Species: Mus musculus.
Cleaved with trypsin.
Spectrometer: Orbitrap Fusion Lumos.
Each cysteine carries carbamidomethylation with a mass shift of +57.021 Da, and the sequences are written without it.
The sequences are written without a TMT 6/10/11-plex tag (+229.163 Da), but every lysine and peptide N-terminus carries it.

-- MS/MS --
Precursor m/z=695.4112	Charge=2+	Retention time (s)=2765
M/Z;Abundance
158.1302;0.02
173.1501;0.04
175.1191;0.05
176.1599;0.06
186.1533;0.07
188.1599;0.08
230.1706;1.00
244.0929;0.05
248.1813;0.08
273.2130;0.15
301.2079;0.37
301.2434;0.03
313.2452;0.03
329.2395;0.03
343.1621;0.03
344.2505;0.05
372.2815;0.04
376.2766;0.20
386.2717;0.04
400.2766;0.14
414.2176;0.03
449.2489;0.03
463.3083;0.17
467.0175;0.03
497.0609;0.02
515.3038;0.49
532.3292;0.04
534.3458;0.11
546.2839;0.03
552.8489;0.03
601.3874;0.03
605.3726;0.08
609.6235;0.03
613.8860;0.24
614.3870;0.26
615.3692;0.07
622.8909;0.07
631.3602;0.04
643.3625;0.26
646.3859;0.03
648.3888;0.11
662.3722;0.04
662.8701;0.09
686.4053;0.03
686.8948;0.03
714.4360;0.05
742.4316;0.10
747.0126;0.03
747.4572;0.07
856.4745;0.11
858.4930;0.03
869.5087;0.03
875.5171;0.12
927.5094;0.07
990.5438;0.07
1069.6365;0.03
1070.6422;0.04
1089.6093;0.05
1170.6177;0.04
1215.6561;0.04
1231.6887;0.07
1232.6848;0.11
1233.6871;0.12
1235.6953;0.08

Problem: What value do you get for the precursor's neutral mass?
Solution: It comes to 1388.808 Da, via (m/z − 1.00728) × 2.

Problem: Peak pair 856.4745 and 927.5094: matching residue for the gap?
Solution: The separation is 71.0349, consistent with alanine (A) at residue mass 71.0371.

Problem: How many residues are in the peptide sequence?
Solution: Number of residues: 9.

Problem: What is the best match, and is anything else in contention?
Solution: AVDQVNASK
Confidence: 99%

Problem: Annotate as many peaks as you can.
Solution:
cleaved tag 230.1706
DQ internal 244.0929
a1+ 273.2130
b1+ 301.2079
VDQ internal 343.1621
a2+ 372.2815
y1+ 376.2766
b2+ 400.2766
y2+ 463.3083
b3+ 515.3038
y3+ 534.3458
a4+ 615.3692
y4-NH3+ 631.3602
b4+ 643.3625
y4+ 648.3888
precursor-H2O++ 686.4053
precursor-NH3++ 686.8948
a5+ 714.4360
b5+ 742.4316
y5+ 747.4572
b6+ 856.4745
y6-NH3+ 858.4930
y6+ 875.5171
b7+ 927.5094
y7+ 990.5438
y8+ 1089.6093

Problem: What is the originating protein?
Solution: Coiled-coil domain-containing protein 92 (Ccdc92, Q8VDN4), residues 294 to 302.

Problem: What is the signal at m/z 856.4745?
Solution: m/z 856.4745 is identified as b6+, representing the first 6 residues (AVDQVN), charge 1+.

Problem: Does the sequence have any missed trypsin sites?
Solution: None.

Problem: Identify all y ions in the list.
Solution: y1, y2, y3, y4, y5, y6, y7 and y8.